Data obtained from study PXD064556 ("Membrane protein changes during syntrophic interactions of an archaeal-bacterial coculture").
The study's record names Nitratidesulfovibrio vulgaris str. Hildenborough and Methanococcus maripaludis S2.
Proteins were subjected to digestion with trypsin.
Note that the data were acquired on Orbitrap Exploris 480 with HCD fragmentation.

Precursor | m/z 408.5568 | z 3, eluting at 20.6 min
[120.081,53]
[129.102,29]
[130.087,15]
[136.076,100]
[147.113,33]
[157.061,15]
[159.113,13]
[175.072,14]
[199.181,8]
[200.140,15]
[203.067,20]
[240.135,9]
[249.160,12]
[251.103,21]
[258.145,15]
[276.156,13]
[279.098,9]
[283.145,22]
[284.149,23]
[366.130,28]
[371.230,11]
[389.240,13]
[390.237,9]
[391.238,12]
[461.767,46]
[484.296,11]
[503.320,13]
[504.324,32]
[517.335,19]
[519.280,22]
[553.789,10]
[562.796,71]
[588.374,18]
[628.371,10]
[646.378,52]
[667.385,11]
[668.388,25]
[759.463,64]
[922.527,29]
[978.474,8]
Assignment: VSDYLEKIEK (high)
Elemental formula: C55H90N12O19
Calculated monoisotopic mass: 1222.6445 Da
Mass error: +3.3 ppm
Share of listed intensity explained: 69%
Backbone bonds with an ion: 9 of 9
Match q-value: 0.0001
Order not fixed by the main ion series: none
Ions assigned:
136.08 → imm. Y
562.80 → y9^2+
759.46 → y6
646.38 → y5
461.77 → y7^2+
147.11 → y1
129.10 → y1-18
922.53 → y7
366.13 → SDY internal
519.28 → y8^2+
251.10 → DY-28 internal
203.07 → SD internal
517.34 → y4
130.09 → y1-17
258.15 → y2-18
175.07 → SD-28 internal
389.24 → y3
276.16 → y2
159.11 → a2
371.23 → y3-18
628.37 → y5-18
553.79 → y9-18^2+
279.10 → DY internal